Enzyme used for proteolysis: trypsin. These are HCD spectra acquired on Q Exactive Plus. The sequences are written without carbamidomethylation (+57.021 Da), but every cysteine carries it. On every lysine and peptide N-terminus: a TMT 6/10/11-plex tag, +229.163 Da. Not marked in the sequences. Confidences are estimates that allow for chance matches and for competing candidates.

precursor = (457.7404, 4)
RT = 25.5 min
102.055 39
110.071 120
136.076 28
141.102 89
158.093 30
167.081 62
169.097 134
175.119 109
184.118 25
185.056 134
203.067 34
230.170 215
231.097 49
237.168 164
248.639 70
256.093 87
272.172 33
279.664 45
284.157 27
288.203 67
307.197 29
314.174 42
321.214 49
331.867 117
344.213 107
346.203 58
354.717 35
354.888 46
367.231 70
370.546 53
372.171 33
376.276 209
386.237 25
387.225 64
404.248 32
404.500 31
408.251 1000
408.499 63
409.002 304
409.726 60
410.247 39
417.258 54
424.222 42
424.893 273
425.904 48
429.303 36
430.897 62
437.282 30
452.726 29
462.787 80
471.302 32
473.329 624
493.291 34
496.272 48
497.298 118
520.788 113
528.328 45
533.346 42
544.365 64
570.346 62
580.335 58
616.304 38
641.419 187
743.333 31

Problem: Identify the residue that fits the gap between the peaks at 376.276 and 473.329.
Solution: Here the gap is 97.053, a match for proline (P) with its residue mass of 97.053.

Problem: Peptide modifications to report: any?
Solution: Yes. Present: phosphorylation on S5 and phosphorylation on S7.

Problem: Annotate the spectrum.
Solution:
* 473.33 = y(2)
* 230.17 = cleaved tag
* 376.28 = y(1)
* 237.17 = y(2)²⁺
* 110.07 = imm H
* 497.30 = b(5)-H3PO4²⁺
* 462.79 = b(4)²⁺
* 248.64 = b(2)²⁺
* 367.23 = b(1)
* 496.27 = b(2)
* 102.06 = imm E
* 284.16 = b(3)²⁺
* 184.12 = b(1)²⁺

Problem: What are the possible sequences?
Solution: HEAKS(ph)PS(ph)PK (high)

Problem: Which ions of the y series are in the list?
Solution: y1 and y2.

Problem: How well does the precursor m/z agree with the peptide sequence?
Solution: Error +1.3 ppm vs. calculated m/z 457.7398.